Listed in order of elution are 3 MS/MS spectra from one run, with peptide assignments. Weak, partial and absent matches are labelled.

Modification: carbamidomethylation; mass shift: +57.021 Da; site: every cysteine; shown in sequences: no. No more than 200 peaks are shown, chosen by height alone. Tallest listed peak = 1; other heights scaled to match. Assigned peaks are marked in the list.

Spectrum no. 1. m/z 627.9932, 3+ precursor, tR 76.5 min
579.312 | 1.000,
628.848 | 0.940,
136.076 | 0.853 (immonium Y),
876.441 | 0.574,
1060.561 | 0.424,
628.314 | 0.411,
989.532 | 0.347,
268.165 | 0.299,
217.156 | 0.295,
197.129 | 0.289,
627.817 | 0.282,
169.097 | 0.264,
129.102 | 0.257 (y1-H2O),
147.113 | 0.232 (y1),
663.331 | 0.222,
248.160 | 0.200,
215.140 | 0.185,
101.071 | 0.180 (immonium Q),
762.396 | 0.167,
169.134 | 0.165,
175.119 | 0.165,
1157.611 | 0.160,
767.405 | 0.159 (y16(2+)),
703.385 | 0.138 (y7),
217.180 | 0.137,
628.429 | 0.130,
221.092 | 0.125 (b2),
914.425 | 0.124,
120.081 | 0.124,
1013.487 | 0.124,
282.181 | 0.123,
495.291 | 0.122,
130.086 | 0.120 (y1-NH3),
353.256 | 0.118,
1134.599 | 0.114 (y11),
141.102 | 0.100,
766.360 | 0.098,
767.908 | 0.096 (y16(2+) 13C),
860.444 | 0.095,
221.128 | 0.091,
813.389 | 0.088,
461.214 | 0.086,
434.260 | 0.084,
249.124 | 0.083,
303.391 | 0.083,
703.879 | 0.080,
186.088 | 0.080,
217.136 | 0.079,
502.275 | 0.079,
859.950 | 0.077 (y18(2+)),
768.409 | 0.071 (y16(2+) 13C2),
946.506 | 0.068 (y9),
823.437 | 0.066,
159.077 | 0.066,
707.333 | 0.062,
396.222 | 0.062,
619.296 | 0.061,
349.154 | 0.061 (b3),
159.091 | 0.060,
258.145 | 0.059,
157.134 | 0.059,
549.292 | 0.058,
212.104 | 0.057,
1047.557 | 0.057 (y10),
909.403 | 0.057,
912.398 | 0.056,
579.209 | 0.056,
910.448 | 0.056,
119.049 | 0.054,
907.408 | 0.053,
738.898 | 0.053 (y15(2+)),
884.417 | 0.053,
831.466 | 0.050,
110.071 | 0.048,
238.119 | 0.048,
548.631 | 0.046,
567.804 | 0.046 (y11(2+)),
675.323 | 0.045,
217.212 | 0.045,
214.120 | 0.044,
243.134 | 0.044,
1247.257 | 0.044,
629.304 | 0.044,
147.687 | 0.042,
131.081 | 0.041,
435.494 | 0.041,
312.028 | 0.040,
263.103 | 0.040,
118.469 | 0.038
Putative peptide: YGQGAGTLSTDKGESLGIK
Posterior probability: 95%
Matched intensity: 21% | Bonds covered: 9 of 18 | Protein: Cysteine and glycine-rich protein 1 (CSRP1, P21291) | Position in protein: 73-91 | Peptide ends: one end was not made by the enzyme

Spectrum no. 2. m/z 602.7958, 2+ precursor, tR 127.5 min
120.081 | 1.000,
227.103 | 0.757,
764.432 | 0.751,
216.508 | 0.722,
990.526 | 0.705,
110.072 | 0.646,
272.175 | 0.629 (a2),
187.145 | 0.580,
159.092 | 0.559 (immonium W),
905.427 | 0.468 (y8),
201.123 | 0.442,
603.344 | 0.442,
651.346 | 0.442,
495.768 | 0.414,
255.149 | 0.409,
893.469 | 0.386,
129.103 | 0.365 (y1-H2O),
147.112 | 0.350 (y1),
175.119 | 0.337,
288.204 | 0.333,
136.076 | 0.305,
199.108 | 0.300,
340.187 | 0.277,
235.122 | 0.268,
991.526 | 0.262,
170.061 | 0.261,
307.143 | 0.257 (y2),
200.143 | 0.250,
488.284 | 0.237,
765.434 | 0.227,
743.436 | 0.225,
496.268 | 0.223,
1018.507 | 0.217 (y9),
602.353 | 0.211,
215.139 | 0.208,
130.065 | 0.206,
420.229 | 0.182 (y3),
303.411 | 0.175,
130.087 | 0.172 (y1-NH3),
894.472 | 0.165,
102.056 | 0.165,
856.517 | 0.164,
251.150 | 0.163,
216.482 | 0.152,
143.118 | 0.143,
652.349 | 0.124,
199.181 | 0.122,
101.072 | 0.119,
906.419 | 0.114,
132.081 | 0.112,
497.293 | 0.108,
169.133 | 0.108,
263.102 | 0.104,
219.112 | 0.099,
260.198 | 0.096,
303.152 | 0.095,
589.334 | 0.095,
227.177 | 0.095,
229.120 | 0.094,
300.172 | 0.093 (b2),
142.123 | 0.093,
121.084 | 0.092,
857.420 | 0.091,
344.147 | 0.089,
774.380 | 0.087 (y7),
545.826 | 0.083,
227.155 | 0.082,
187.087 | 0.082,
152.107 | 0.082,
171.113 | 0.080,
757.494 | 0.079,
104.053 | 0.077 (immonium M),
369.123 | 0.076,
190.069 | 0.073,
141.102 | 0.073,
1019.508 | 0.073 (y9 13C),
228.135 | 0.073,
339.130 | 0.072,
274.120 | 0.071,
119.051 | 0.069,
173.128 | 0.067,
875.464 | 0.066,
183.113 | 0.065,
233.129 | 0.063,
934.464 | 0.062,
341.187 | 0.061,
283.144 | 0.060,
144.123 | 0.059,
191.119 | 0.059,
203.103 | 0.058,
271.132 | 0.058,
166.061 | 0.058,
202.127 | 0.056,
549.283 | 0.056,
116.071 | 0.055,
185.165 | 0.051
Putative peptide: WLMD(-h2o)GTVLCK
Posterior probability: 50%
Runners-up: WLMDGT(-h2o)VLCK, 25%

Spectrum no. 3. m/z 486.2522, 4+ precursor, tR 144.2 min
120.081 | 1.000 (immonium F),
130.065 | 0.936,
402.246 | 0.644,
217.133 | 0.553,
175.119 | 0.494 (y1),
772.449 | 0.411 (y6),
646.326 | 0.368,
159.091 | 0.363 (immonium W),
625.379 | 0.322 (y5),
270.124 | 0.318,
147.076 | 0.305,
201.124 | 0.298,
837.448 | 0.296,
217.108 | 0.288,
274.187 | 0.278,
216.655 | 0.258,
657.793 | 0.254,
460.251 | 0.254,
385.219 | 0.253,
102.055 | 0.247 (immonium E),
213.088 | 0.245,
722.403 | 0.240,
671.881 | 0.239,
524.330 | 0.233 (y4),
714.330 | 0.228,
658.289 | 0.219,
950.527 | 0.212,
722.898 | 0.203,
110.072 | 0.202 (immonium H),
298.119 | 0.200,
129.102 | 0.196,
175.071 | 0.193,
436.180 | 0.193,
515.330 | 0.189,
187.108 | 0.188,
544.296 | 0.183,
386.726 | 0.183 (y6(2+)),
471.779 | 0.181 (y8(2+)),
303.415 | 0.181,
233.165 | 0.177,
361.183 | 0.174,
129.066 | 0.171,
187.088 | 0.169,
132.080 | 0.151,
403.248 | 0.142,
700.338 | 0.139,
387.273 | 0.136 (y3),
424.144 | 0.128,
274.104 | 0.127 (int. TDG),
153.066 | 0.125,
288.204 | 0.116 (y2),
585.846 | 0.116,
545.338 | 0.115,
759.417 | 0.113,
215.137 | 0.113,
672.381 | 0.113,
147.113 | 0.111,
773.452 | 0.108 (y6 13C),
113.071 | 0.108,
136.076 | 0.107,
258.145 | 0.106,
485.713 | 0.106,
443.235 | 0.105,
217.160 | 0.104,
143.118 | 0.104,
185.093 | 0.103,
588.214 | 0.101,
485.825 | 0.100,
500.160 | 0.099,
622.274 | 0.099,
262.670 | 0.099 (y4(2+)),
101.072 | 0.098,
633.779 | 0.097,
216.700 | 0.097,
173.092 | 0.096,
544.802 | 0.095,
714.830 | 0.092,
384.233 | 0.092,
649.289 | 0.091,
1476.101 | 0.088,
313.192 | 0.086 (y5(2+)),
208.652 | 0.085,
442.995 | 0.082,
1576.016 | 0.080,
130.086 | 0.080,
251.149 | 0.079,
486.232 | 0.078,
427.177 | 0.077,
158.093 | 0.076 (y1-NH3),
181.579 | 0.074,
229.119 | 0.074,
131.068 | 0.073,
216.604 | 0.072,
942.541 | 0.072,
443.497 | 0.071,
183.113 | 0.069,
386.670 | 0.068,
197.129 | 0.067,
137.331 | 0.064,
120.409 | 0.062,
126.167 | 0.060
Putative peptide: PNTREWTDGLFTHVLR
Posterior probability: 90%
Matched intensity: 24% | Bonds covered: 7 of 15 | Protein: Cytoplasmic dynein 1 heavy chain 1 (DYNC1H1, Q14204) | Position in protein: 2270-2285 | Peptide ends: one end was not made by the enzyme

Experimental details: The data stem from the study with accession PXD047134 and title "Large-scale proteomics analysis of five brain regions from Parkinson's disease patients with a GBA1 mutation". Sample from Homo sapiens. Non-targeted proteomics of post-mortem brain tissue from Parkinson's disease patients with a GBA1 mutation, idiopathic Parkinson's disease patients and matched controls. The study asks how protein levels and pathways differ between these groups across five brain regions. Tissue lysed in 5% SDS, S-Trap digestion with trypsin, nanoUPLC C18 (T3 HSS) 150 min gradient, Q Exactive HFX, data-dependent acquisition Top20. Experimental condition: material: brain tissue; clinical group: idiopathic Parkinson's disease. Peptides were produced with trypsin as the protease. Fragmentation used: HCD.